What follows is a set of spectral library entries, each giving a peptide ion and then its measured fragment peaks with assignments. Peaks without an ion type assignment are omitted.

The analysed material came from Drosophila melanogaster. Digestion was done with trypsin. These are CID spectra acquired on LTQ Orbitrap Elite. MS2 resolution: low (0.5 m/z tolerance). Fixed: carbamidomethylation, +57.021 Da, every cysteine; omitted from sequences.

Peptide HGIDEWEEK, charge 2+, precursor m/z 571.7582
1005.6: 100 y8
867.5: 78 b7
423.3: 51 b4
720.5: 49 y5
948.7: 40 y7
1006.7: 38 y8 isotope
996.5: 38 b8
195.2: 32 b2
835.6: 31 y6
738.5: 31 b6
591.4: 27 y4
258.3: 25 y2-H2O
276.3: 25 y2
868.5: 21 b7 isotope
290.3: 20 b3-H2O
308.4: 17 b3
534.3: 17 b5-H2O
849.6: 16 b7-H2O
997.6: 14 b8 isotope
721.5: 13 y5 isotope
387.4: 12 y3-H2O
702.4: 9 y5-H2O
405.3: 9 y3 or b4-H2O
524.4: 8 a5
Reliability: confident

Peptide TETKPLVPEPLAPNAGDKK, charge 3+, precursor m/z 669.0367
505.9: 100 y10++
619.1: 87 y12++
769.7: 72 b7
773.7: 66 y15++
729.6: 58 y7
1010.8: 46 y10
995.7: 30 b9
800.6: 29 y8
1011.7: 25 y10 isotope
770.8: 25 b7 isotope
730.5: 23 y7 isotope
888.4: 19 y17++
401.0: 16 y8++
1236.8: 15 y12
996.7: 15 b9 isotope
539.5: 12 b5-H2O
516.1: 11 y15+++
801.6: 11 y8 isotope
866.4: 10 b17++
275.5: 10 y2
546.8: 9 b10++
913.7: 8 y9
751.5: 8 b7-H2O
Reliability: confident

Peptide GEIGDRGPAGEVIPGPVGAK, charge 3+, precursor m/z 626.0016
570.0: 100 b12++
561.1: 41 b12-H2O++
520.4: 33 b11++
738.6: 27 y8
528.3: 22 y6
471.3: 18 y5
1138.6: 17 b12
313.4: 13 y7++
845.8: 13 y18++
1039.6: 12 b11
739.6: 10 y8 isotope
547.8: 10 y12++
511.4: 10 b11-H2O++ or y6-NH3
275.3: 9 y3
853.6: 9 b9
837.5: 9 y9
1139.7: 8 b12 isotope
1251.7: 6 b13
1252.7: 6 b13 isotope
483.7: 6 y10++
456.0: 5 b10++
Reliability: confident

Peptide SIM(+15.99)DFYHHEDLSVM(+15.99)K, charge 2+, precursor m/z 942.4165
910.8: 100 b7
837.7: 8 y7
974.6: 8 y8
1291.7: 5 b10
1047.7: 5 b8
755.4: 5 b6-H2O
593.4: 4 y5
975.6: 4 y8 isotope
1111.7: 3 y9
773.4: 3 b6
1176.6: 3 b9
480.4: 3 y4
1590.8: 3 b13
708.5: 3 y6
1292.7: 3 b10 isotope
819.7: 3 y7-H2O
1274.7: 3 y10
711.6: 2 y11++
610.3: 2 b5
957.7: 2 y8-NH3
Reliability: confident